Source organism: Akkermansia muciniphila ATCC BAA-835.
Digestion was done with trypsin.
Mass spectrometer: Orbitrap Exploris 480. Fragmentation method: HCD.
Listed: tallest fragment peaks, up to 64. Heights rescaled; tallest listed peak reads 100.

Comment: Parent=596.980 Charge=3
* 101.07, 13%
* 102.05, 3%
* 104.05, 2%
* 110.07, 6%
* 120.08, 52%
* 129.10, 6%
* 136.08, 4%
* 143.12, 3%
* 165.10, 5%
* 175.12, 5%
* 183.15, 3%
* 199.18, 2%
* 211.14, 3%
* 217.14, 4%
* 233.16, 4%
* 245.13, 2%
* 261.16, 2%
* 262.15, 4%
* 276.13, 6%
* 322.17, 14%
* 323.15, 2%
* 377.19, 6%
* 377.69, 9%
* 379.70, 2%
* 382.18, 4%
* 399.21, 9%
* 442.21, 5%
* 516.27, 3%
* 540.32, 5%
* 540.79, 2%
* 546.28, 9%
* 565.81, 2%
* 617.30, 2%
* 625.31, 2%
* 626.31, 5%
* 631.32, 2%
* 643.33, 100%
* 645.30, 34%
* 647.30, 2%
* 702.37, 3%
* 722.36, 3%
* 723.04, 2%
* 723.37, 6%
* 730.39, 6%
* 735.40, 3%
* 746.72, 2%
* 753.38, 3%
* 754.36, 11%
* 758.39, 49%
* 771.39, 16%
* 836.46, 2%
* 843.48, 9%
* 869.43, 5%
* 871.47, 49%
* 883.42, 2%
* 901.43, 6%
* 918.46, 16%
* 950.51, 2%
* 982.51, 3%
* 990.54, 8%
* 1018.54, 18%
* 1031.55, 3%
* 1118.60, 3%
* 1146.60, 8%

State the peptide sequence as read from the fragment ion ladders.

A precursor at m/z 596.980 with charge 3+ means a neutral mass of 1787.918 Da.

From the C-terminus, the y series, with water plus one proton (19.018) as its origin:
y1 175.12: +156.10 = R
y2 262.15: +87.03 = S
y3 399.21: +137.06 = H
y4 546.28: +147.07 = F
y5 643.33: +97.05 = P
y6 771.39: +128.06 = Q
y7 918.46: +147.07 = F
Delta mass, final y ion to intact peptide (MH+): 870.47 = a gap, left open

b ladder (N-terminus first), start = proton (1.007):
b(n) 645.30: +644.29 = a gap, left open
b(n) 758.39: +113.09 = L/I
b(n) 871.47: +113.08 = L/I
b(n) 1018.54: +147.07 = F
b(n) 1146.60: +128.06 = Q

So far the sequence reads <gap 644.29>LLFQPFHSR, with masses in place of the unread parts. Leu and Ile weigh the same, so both are written L.

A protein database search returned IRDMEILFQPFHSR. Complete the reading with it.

IRDME weighs 644.295, for the gap of 644.29.
Its calculated mass is 1787.914 Da, and the precursor gives 1787.918.

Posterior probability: 99%
Peaks accounted for:
m/z 101.07: imm(Q)
m/z 102.05: imm(E)
m/z 104.05: imm(M)
m/z 110.07: imm(H)
m/z 120.08: imm(F)
m/z 175.12: y1
m/z 217.14: PF-CO internal
m/z 233.16: LF-CO internal
m/z 245.13: PF internal
m/z 261.16: LF internal
m/z 262.15: y2
m/z 276.13: FQ internal
m/z 322.17: y5++
m/z 323.15: b5++
m/z 377.19: y6-H2O++
m/z 377.69: y6-NH3++
m/z 379.70: b6++
m/z 382.18: y3-NH3
m/z 399.21: y3
m/z 546.28: y4
m/z 617.30: a5
m/z 626.31: y5-NH3
m/z 643.33: y5
m/z 645.30: b5
m/z 730.39: a6
m/z 753.38: y6-H2O
m/z 754.36: y6-NH3
m/z 758.39: b6
m/z 771.39: y6
m/z 843.48: a7
m/z 871.47: b7
m/z 901.43: y7-NH3
m/z 918.46: y7
m/z 990.54: a8
m/z 1018.54: b8
m/z 1118.60: a9
m/z 1146.60: b9